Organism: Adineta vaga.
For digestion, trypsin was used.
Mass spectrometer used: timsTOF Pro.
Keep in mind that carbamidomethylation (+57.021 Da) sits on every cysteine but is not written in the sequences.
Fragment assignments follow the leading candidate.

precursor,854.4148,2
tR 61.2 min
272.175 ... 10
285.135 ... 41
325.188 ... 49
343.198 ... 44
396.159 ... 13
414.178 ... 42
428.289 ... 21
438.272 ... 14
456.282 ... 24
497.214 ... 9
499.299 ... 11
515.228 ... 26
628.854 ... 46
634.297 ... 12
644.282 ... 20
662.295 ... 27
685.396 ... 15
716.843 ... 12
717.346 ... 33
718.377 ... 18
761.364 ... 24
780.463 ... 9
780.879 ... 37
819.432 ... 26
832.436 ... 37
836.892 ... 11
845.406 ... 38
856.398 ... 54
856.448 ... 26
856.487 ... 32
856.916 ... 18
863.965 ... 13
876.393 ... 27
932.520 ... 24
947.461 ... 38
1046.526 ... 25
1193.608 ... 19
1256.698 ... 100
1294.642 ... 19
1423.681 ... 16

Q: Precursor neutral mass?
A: Computed: 1706.815 Da. Method: (m/z − 1.00728) × 2.

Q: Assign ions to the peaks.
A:
ion	m/z
y2 +PR	272.18
y4 +NL	499.30
y7 +GFE	832.44
y8 +D	947.46
y9 +V	1046.53
y10 +F	1193.61
y11 +T	1294.64
y12 +E	1423.68
y13^2 +H	780.88
b2 +FH	285.14
b3 +E	414.18
b4 +T	515.23
b5 +F	662.30
b6 +V	761.36
b7 +D	876.39
b4-H2O	497.21
b5-H2O	644.28
a5	634.30
precursor-H2O^2	845.41
NLP internal	325.19

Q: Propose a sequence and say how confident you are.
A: {"FHETFVDGFENLPR": 0.99}